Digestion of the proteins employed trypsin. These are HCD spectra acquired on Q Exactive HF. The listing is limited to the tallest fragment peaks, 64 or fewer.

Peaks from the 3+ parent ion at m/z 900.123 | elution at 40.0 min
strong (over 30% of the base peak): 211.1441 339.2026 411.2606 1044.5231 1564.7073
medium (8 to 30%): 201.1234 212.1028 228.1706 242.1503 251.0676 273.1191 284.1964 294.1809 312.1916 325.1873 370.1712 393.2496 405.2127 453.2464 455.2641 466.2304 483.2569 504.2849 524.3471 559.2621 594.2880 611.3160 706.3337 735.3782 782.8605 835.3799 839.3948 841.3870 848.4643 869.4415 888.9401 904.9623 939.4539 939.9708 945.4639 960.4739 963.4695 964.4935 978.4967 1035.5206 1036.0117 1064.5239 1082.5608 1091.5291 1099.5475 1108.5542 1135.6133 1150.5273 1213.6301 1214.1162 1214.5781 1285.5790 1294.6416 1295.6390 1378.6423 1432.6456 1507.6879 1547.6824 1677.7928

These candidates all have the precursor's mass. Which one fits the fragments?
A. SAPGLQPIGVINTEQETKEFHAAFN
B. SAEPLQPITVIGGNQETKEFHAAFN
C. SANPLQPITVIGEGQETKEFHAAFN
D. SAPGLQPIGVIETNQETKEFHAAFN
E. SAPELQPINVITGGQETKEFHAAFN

Answer: C (SANPLQPITVIGEGQETKEFHAAFN). Per candidate, the matched b and y ions number 6 for A, 5 for B, 20 for C, 6 for D and 6 for E.

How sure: near certain
Explained peaks:
internal TV 201.12
internal PL 211.14
internal NP 212.10
internal LQ 242.15
b3 273.12
internal PIT-H2O 294.18
internal PIT 312.19
internal NPL 325.19
internal PLQ 339.20
b4 370.17
internal KEF 405.21
internal PITV 411.26
internal NPLQ 453.25
a5 455.26
b5-NH3 466.23
b5 483.26
internal PITVI 524.35
y5 559.26
b6-NH3 594.29
b6 611.32
y6 706.33
y14^2 782.86
y7 835.38
y15^2 839.39
y16^2 888.94
y17^2 939.45
y8-H2O 945.46
y8 963.47
y19-H2O^2 1035.52
y19-NH3^2 1036.01
y19^2 1044.52
y9 1064.52
y20-H2O^2 1099.55
y20^2 1108.55
y22^2 1213.63
y12 1378.64
y13 1507.69
y14-NH3 1547.68
y14 1564.71
y15 1677.79